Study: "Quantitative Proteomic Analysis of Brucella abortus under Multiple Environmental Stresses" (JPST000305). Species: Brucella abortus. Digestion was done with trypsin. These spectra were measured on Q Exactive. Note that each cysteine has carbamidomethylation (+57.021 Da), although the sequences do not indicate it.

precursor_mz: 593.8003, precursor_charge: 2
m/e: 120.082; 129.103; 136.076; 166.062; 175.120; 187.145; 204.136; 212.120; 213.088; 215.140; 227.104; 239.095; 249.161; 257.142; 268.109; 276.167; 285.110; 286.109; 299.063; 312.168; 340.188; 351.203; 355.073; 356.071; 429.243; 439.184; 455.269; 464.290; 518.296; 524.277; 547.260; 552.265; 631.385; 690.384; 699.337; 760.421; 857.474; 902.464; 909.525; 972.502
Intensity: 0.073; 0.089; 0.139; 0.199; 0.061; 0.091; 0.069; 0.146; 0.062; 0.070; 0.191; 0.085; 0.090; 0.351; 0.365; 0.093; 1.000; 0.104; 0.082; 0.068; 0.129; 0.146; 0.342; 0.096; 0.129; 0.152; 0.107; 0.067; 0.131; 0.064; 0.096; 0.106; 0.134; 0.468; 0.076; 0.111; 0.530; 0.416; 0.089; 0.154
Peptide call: FHPDPEIFGK (0.99)
Modifications: none
Molecular formula: C57H79N13O15
Theoretical neutral mass: 1185.5819 Da
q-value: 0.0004
Taxon: Brucella abortus
Matched peaks: 690.384 y_6; 902.464 y_8; 257.142 a_2; 439.184 int. PDPE; 351.203 y_3; 340.188 int. PEI; 552.265 int. PDPEI; 129.103 y_1-H2O; 699.337 int. PDPEIF; 120.082 immonium F; 204.136 y_2; 464.290 y_4